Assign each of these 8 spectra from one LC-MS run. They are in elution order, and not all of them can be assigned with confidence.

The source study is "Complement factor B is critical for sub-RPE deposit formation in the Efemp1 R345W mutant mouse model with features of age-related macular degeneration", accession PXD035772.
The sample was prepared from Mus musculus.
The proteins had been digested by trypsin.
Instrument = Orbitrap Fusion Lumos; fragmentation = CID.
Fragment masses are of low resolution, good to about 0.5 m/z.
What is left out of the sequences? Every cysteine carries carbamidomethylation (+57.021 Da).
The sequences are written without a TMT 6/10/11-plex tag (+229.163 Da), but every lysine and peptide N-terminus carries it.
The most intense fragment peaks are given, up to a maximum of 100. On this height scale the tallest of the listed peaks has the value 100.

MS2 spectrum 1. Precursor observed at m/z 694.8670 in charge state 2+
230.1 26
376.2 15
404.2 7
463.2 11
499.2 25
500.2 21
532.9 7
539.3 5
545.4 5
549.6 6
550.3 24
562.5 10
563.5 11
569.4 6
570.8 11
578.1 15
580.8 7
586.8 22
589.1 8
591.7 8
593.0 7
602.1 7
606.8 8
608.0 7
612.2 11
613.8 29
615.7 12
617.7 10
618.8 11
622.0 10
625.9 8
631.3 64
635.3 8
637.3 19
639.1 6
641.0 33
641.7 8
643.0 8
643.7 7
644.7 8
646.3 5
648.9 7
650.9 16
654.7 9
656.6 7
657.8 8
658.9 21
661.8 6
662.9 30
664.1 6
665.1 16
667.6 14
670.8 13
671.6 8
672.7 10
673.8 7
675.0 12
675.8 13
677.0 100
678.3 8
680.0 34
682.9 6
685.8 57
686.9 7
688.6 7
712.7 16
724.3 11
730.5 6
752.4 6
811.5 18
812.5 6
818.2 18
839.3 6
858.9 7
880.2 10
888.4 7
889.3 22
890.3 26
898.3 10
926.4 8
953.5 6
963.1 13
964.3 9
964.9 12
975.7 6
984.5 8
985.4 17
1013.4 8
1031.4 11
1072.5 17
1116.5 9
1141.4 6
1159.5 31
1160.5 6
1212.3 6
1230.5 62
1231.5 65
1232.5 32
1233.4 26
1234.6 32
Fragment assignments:
376.2 y1 or a2
404.2 b2
463.2 y2 or a3
550.3 y3
578.1 b4
637.3 y4
685.8 parent-H2O++
724.3 y5
752.4 b6
811.5 y6
812.5 y6 isotope
839.3 b7
898.3 y7
926.4 b8
985.4 y8
1013.4 b9
1072.5 y9
Top candidate: SSSSSSSSSK (prob. 90%)
Calculated mass: 1387.7196 Da
Mass error: -0.1 ppm
Measured neutral mass: 1387.719 Da
Specificity: one end was not made by the enzyme
Order not shown by the fragments: none

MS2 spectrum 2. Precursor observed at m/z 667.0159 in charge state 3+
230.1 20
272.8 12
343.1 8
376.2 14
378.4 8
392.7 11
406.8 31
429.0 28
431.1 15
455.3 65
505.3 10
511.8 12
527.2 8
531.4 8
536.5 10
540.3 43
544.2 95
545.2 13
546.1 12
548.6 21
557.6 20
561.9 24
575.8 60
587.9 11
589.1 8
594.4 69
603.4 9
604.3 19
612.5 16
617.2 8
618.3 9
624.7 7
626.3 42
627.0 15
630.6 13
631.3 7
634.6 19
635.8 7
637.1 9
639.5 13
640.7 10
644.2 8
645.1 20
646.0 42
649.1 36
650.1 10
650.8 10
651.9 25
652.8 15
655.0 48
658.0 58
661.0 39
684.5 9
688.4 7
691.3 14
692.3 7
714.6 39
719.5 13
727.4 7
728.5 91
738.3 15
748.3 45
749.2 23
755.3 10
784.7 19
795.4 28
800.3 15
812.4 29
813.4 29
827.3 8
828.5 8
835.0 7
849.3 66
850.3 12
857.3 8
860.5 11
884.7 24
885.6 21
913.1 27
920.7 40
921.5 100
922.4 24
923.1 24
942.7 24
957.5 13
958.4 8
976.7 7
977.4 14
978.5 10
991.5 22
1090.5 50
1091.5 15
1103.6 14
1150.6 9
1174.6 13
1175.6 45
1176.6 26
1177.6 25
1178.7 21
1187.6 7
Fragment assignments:
272.8 y6++
378.4 b6++
406.8 b7++
431.1 y5
455.3 b8++
511.8 b9++
531.4 b10-H2O++
540.3 b10++
544.2 y6
545.2 y6 isotope
575.8 b11++
594.4 y13++
626.3 b12++
646.0 b13-H2O++
655.0 b13++
661.0 parent-H2O+++
691.3 y7
692.3 y7 isotope
727.4 a6
728.5 b14++
738.3 b6-NH3
748.3 y8
749.2 y8 isotope
755.3 b6
795.4 b7-NH3
812.4 b7
813.4 b16++
849.3 y9
850.3 y9 isotope
884.7 b18++
913.1 b19++
977.4 y11
978.5 y11 isotope
1090.5 y12
1091.5 y12 isotope
1150.6 b11
1187.6 y13
Top candidate: GP(+15.99)RGAAGPP(+15.99)GATGFP(+15.99)GAAGR (prob. 70%)
Measured neutral mass: 1998.026 Da

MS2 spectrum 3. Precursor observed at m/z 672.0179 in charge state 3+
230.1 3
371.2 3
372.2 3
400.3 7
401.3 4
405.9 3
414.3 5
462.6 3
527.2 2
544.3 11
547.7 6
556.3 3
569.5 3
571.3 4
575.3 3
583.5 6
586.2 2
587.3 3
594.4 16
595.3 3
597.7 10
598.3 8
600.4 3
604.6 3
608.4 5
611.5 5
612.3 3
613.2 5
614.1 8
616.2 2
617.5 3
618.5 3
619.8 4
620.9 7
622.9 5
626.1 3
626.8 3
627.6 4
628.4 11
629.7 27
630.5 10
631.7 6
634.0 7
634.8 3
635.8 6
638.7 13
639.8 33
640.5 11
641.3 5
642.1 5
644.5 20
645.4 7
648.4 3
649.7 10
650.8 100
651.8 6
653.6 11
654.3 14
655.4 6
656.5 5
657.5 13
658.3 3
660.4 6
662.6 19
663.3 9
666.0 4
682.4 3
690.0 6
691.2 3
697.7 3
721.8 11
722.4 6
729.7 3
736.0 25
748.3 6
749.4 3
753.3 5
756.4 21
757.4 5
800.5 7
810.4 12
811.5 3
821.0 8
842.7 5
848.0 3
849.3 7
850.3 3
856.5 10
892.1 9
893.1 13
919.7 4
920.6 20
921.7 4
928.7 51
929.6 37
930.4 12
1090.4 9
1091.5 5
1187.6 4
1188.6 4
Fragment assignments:
544.3 y6
571.3 b4
594.4 y13++
653.6 b13-H2O++
662.6 b13++
736.0 b14++
748.3 y8
749.4 y8 isotope
810.4 b7-NH3
811.5 b7-NH3 isotope
821.0 b16++
849.3 y9
850.3 y9 isotope
856.5 b17++
892.1 b18++
920.6 y10 or b19++
1090.4 y12
1091.5 y12 isotope
1187.6 y13
1188.6 y13 isotope
Top candidate: GARGAQGPP(+15.99)GATGFP(+15.99)GAAGR (prob. 70%)
Measured neutral mass: 2013.032 Da

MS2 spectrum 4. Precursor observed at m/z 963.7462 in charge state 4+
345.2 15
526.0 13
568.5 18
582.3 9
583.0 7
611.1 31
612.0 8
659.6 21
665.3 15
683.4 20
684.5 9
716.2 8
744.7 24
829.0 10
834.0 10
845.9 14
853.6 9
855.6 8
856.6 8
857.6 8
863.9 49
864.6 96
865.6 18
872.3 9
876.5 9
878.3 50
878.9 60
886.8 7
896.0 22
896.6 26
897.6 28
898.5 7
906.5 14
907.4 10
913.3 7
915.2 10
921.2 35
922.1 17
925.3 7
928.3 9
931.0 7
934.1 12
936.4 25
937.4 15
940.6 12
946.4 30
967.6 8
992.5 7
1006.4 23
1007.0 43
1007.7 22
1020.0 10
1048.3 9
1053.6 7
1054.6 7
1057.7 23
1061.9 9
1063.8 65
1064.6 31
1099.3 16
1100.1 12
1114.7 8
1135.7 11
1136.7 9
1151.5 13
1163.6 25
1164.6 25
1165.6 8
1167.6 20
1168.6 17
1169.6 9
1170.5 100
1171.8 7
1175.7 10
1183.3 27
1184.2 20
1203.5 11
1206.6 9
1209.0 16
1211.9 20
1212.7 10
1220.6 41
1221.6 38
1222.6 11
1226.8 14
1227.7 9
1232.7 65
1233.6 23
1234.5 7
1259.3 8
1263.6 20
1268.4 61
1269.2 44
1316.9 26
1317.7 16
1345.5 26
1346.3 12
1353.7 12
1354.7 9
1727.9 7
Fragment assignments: none made
Top candidate: no reliable match
Measured neutral mass: 3850.956 Da

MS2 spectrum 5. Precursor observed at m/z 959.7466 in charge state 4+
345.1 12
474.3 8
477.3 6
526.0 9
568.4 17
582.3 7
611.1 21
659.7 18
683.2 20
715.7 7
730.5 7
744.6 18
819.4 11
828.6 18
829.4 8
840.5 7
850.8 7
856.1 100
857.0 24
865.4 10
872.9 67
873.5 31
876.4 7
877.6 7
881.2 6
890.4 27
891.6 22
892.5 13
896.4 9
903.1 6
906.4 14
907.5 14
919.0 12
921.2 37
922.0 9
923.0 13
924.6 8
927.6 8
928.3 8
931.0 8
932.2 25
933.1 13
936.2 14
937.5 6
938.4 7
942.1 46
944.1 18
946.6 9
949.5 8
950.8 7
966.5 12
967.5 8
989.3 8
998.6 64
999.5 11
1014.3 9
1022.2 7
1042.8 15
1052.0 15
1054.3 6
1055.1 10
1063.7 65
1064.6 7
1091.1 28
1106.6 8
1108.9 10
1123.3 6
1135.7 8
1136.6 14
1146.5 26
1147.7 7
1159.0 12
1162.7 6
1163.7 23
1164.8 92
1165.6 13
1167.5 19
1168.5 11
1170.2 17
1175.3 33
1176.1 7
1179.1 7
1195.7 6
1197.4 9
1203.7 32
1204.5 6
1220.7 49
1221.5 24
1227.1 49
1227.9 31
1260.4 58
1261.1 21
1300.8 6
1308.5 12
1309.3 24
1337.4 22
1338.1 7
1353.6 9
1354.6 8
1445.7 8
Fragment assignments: none made
Top candidate: unidentified
Measured neutral mass: 3834.957 Da

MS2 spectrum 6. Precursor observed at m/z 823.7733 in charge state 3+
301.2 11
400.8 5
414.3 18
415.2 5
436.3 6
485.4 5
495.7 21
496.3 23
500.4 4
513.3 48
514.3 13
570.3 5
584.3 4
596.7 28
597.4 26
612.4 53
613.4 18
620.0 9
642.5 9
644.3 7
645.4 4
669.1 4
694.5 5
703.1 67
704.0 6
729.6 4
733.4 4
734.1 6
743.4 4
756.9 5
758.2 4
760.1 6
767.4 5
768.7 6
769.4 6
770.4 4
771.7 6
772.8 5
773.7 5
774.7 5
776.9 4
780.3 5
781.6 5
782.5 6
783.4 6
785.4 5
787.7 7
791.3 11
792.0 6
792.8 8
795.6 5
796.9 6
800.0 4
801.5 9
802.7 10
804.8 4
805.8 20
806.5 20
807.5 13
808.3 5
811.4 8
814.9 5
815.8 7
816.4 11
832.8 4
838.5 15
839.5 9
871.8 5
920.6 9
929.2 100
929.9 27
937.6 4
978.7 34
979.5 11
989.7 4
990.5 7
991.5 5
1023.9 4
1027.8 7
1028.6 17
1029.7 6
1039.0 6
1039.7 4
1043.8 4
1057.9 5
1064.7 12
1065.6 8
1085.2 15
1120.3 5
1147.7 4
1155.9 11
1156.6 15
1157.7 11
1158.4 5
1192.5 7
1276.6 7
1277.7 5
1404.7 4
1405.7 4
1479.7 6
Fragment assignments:
301.2 b1
414.3 b2
415.2 b2 isotope
485.4 a3
495.7 y6++
513.3 b3
596.7 y8++
612.4 b4
613.4 b4 isotope
644.3 y3-NH3
645.4 y3-NH3 isotope
703.1 y10++
767.4 y11++
838.5 b6
839.5 b6 isotope
929.2 y14++
978.7 y15++
990.5 y6
991.5 y6 isotope
1064.7 b8
1065.6 b8 isotope
1192.5 y8
1276.6 b10
1277.7 b10 isotope
1404.7 y10
1405.7 y10 isotope
Top candidate: ALVVPEPEPDSDSNQERK via the M+1 peak (prob. 99%)
Calculated mass: 2467.2960 Da
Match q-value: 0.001
Measured neutral mass: 2468.298 Da (M+1 peak)
Order not shown by the fragments: P5-E6, P9-D10, S11-D12, S13-K18

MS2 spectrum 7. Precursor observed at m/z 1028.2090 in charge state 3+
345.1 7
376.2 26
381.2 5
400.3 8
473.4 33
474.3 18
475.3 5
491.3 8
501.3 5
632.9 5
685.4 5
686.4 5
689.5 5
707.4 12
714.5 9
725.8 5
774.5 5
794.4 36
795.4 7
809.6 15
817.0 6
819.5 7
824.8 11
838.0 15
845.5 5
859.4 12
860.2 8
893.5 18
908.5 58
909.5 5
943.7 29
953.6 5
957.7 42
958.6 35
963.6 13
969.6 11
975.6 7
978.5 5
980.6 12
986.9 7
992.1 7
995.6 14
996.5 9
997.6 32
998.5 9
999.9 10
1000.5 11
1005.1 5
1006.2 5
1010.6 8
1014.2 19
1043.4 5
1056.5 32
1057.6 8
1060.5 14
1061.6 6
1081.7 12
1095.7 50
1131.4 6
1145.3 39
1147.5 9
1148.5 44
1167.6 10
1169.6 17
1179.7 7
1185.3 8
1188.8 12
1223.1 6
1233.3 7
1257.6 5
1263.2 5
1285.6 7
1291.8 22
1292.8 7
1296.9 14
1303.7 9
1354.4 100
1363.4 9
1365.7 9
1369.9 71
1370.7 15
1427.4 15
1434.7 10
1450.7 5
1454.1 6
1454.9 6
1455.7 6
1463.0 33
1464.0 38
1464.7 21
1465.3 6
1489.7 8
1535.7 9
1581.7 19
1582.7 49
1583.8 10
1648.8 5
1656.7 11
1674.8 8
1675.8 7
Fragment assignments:
345.1 b1
376.2 y1
473.4 a3
491.3 y2
501.3 b3
632.9 b11++
707.4 y4
714.5 b5
774.5 b14++
794.4 y5
795.4 y5 isotope
824.8 y13++
859.4 b16++
893.5 y6
957.7 b18++
969.6 a8
980.6 b8-NH3
986.9 y17++
997.6 b8
998.5 b8 isotope
1005.1 b19-H2O++
1014.2 b19++
1056.5 y7
1057.6 y7 isotope
1095.7 b20++
1145.3 b21++
1167.6 b10
1169.6 y8
1179.7 b22-H2O++
1185.3 y21++
1188.8 b22++
1223.1 b23-H2O++
1263.2 y22++
1291.8 y23++
1296.9 b24++
1354.4 b25++
1365.7 y10
1369.9 y25++
1434.7 b13
1535.7 y12
1648.8 y13
Top candidate: DGVGRP(+15.99)GLP(+15.99)GPP(+15.99)GP(+15.99)P(+15.99)GPVIYVSSEDK (prob. 40%) / DGVGRP(+15.99)GLP(+15.99)GP(+15.99)P(+15.99)GPP(+15.99)GPVIYVSSEDK (prob. 30%)
Measured neutral mass: 3081.605 Da

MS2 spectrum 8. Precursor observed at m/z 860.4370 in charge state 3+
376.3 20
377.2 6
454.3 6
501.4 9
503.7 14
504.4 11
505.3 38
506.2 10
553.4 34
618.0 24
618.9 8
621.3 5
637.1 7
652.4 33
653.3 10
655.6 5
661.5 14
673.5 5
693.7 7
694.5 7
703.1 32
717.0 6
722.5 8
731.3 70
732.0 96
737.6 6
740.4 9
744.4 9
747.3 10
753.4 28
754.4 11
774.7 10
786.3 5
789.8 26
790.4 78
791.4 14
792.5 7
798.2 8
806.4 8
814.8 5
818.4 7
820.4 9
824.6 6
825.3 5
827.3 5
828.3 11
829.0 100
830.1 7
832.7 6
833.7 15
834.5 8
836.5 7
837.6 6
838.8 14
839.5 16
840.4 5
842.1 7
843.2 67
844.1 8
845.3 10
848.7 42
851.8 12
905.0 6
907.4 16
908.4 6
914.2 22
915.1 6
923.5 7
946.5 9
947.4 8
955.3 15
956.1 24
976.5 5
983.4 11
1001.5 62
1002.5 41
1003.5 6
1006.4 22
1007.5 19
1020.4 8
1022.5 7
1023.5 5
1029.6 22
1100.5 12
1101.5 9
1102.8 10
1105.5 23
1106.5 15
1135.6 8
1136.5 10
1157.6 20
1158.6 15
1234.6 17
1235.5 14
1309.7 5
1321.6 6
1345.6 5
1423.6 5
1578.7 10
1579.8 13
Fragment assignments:
376.3 y1
501.4 y6++
503.7 b8++
505.3 y2
506.2 y2 isotope
553.4 b9++
618.0 b10++
652.4 y3
653.3 y3 isotope
661.5 b11++
673.5 y10++
703.1 b12-H2O++
731.3 b13-H2O++
740.4 b13++
744.4 b6
753.4 y4
754.4 y4 isotope
789.8 b14++
836.5 y5-H2O
905.0 b16-H2O++
907.4 b7
908.4 b7 isotope
914.2 b16++
983.4 y15++ or y6-H2O
1001.5 y6
1002.5 y6 isotope
1006.4 b8
1100.5 y7
1101.5 y7 isotope
1102.8 b19++
1105.5 b9
1106.5 b9 isotope
1157.6 y8
1158.6 y8 isotope
1234.6 b10
1235.5 b10 isotope
1321.6 b11
1345.6 y10
1578.7 b14
Top candidate: GEAGAEYVVESTGVFTTM(+15.99)EK (prob. 99%)
Calculated mass: 2578.2878 Da
Mass error: +0.5 ppm
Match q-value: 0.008
Measured neutral mass: 2578.289 Da
Specificity: one end was not made by the enzyme
Order not shown by the fragments: G1-E6, F15-T16